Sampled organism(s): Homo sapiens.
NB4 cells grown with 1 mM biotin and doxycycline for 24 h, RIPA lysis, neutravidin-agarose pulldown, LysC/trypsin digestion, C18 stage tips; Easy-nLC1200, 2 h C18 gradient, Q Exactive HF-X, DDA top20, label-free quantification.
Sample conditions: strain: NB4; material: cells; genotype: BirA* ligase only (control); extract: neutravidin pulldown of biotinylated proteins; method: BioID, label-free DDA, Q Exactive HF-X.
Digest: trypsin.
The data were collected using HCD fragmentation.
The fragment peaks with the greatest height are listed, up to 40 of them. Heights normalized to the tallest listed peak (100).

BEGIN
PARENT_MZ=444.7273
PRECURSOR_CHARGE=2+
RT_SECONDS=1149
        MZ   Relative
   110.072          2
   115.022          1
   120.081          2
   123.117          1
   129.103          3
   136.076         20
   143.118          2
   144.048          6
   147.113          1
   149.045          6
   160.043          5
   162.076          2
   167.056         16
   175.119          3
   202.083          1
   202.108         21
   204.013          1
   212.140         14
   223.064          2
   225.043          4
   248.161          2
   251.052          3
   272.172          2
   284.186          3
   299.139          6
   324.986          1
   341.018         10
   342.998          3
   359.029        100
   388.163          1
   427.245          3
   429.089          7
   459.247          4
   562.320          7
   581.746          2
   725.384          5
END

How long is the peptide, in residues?
7 residues in total.

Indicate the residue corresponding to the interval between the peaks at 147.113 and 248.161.
It works out to 101.048, which fits threonine (T) (residue mass 101.048).

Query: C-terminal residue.
K, that is, lysine.

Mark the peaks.
imm. Y = 136.076; y_5 = 562.320; a_2 = 299.139; y_6 = 725.384; y_1-H2O = 129.103; y_2 = 248.161; y_1 = 147.113

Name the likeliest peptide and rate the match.
#1 YYSNLTK, very high, 98%

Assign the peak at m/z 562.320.
The peak at m/z 562.320 belongs to y_5, i.e. the last 5 residues (SNLTK), charge 1+.